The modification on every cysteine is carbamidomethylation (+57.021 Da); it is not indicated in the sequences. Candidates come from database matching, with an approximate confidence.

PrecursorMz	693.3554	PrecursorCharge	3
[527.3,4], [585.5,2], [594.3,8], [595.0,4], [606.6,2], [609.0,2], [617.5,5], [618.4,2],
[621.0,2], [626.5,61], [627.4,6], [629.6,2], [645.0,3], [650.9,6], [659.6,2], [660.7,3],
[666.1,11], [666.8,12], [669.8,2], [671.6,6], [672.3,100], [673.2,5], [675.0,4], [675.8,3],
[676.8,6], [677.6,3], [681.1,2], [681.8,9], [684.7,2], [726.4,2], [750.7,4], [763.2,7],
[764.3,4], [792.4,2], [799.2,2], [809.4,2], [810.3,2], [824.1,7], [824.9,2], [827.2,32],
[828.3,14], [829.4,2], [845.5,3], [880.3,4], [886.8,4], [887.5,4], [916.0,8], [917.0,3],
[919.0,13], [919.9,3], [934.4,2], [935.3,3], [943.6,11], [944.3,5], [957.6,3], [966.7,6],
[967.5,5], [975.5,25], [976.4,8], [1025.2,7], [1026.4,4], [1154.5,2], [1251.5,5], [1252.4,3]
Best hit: KLM[+15.9949]STIHPEGNQFM[+15.9949]IATK, probability 99%
Modifications: oxidation on M3 and oxidation on M14
Chemical formula: C90H148N24O28S2
Calculated monoisotopic mass: 2077.0336 Da
Bond coverage: 9 of 17
Protein: P-type Ca(2+) transporter (C8U37_10563, A0A2T5IMW7)
Protein positions: 425-442
Peak assignments: 672.3 b6-18, 626.5 y11^2+, 827.2 b7, 975.5 y17^2+, 828.3 b7 M+1, 919.0 y16^2+, 916.0 b16^2+, 824.1 b14^2+, 676.8 b12^2+, 673.2 b6-18 M+1, 1251.5 y11, 527.3 b9^2+, 845.5 y15^2+, 1252.4 y11 M+1, 1154.5 y10, 726.4 y6

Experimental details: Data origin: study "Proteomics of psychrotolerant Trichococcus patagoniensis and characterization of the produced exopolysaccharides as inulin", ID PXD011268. Organism of origin: Trichococcus patagoniensis. The sample: strain: DSM 18806T; material: cells; treatment: growth at 30 °C; extract: French press lysate, in-gel tryptic digest; fraction: gel slice a. Digestion enzyme: trypsin. Instrument: LTQ Orbitrap (fragmentation by CID). Fragments were measured at unit resolution, so match them within 0.5 m/z.